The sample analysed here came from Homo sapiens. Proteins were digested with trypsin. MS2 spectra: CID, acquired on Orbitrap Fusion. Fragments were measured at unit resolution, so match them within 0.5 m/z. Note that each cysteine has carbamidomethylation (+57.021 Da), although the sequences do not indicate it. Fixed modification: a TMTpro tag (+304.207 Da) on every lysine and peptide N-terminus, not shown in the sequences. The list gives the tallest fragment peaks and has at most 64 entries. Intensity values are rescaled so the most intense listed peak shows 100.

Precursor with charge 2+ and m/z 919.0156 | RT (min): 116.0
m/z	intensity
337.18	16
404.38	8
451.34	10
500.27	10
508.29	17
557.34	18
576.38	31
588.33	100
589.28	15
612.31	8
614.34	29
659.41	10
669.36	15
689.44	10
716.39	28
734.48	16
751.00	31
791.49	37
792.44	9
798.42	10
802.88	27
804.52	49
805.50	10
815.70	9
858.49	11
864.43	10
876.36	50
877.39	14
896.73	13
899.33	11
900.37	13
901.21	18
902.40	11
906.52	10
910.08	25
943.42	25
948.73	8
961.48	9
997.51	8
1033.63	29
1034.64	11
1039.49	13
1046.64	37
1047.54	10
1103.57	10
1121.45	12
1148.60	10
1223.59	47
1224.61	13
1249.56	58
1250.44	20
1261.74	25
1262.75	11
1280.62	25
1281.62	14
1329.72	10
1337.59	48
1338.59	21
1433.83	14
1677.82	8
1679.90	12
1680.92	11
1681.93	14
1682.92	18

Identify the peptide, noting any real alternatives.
{"VGDIDIEGPEGK": 0.99}

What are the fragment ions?
* 804.52 = b5
* 791.49 = y5
* 1046.64 = b7
* 576.38 = b3
* 1033.63 = y7
* 716.39 = y4-H2O
* 910.08 = parent-H2O(2+)
* 1261.74 = y9
* 508.29 = y2
* 734.48 = y4
* 1433.83 = y11
* 1034.64 = y7 iso1
* 1262.75 = y9 iso1
* 805.50 = b5 iso1
* 1329.72 = b10
* 1103.57 = b8
* 689.44 = b4
* 451.34 = y1
* 1047.54 = b7 iso1
* 1148.60 = y8
* 792.44 = y5 iso1
* 404.38 = b1

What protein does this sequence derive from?
Neuroblast differentiation-associated protein AHNAK (AHNAK, Q09666), residues 1624 to 1635.

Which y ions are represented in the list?
y1, y2, y4, y5, y7, y8, y9 and y11.

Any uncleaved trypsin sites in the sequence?
None.

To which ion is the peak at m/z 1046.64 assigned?
The annotation at m/z 1046.64 is b7, which stands for the first 7 residues (VGDIDIE), charge 1+.